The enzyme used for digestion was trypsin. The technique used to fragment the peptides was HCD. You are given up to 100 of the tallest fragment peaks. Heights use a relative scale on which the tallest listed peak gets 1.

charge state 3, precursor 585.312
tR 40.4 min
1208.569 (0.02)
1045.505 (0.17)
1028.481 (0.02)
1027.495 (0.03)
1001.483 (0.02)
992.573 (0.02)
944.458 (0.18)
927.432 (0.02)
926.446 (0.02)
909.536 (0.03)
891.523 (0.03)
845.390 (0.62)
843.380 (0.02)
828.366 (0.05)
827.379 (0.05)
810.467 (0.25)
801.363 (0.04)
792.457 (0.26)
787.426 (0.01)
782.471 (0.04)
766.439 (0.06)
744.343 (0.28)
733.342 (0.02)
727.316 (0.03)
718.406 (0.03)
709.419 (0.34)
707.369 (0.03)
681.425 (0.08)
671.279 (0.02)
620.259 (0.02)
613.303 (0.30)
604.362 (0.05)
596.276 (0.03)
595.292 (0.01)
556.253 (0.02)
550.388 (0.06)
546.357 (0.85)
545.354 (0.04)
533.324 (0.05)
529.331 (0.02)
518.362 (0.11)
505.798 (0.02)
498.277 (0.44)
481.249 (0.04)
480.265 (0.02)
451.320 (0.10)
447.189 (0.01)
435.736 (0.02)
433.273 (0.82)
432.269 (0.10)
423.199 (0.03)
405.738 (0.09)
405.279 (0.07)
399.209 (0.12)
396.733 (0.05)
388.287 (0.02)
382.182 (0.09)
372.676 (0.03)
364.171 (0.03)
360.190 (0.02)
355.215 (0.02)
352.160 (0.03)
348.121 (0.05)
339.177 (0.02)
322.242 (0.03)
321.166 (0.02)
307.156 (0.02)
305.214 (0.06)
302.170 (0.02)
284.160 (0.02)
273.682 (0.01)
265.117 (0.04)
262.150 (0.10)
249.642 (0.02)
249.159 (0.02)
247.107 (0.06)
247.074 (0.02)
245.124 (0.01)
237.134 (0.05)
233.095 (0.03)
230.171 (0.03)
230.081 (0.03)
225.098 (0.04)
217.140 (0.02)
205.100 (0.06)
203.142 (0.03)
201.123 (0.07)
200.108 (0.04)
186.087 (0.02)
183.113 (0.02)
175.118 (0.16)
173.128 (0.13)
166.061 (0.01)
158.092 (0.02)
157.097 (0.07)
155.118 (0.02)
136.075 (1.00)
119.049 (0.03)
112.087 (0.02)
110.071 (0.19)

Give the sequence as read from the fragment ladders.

Precursor: m/z 585.312; charge: 3+; neutral mass: 1752.914 Da.

With water plus a proton (19.018) as the starting point, the y ladder from the C-terminus reads:
y1 175.118: +156.100 = R
y2 262.150: +87.032 = S
y3 399.209: +137.059 = H
y4 498.277: +99.068 = V
y5 613.303: +115.026 = D
y6 744.343: +131.040 = M
y7 845.390: +101.047 = T
y8 944.458: +99.068 = V
y9 1045.505: +101.047 = T
y10 1208.569: +163.064 = Y
Step from the final y ion to the whole peptide (MH+): 545.35 = possibly L/I + Q, after taking off the terminal +304.21 (order not shown)

b series (read from the N-terminus; start 1.007, a proton):
b1 433.273: +432.266 = Q with the terminal +304.21
b2 546.357: +113.084 = L/I
b3 709.419: +163.062 = Y
b4 810.467: +101.048 = T
b5 909.536: +99.069 = V

We match the spectrum to (+304.21)-QLYTVTMDVHSR, calculated mass 1752.915 Da. The steps do not tell L from I, so the letters chosen there are not shown by the ladders.

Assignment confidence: 99%
Ions assigned:
- 110.071: H immonium
- 112.087: R-17 immonium
- 136.075: Y immonium
- 158.092: y1-17
- 173.128: internal TV-28
- 175.118: y1
- 183.113: internal TV-18
- 200.108: y3^2
- 201.123: internal TV
- 205.100: internal TM-28
- 225.098: internal HS
- 233.095: internal TM
- 237.134: internal VH
- 245.124: y2-17
- 247.074: internal MD
- 247.107: internal YT-18
- 249.642: y4^2
- 262.150: y2
- 265.117: internal YT
- 284.160: internal TVT-18
- 302.170: internal TVT
- 305.214: cleaved tag
- 307.156: y5^2
- 348.121: internal TMD
- 352.160: internal DVH
- 372.676: y6^2
- 382.182: y3-17
- 399.209: y3
- 405.279: a1
- 423.199: y7^2
- 433.273: b1
- 447.189: internal VTMD
- 480.265: y4-18
- 481.249: y4-17
- 498.277: y4
- 518.362: a2
- 529.331: b2-17
- 546.357: b2
- 595.292: y5-18
- 596.276: y5-17
- 613.303: y5
- 681.425: a3
- 709.419: b3
- 727.316: y6-17
- 744.343: y6
- 782.471: a4
- 792.457: b4-18
- 810.467: b4
- 827.379: y7-18
- 828.366: y7-17
- 845.390: y7
- 891.523: b5-18
- 909.536: b5
- 926.446: y8-18
- 927.432: y8-17
- 944.458: y8
- 992.573: b6-18
- 1027.495: y9-18
- 1028.481: y9-17
- 1045.505: y9
- 1208.569: y10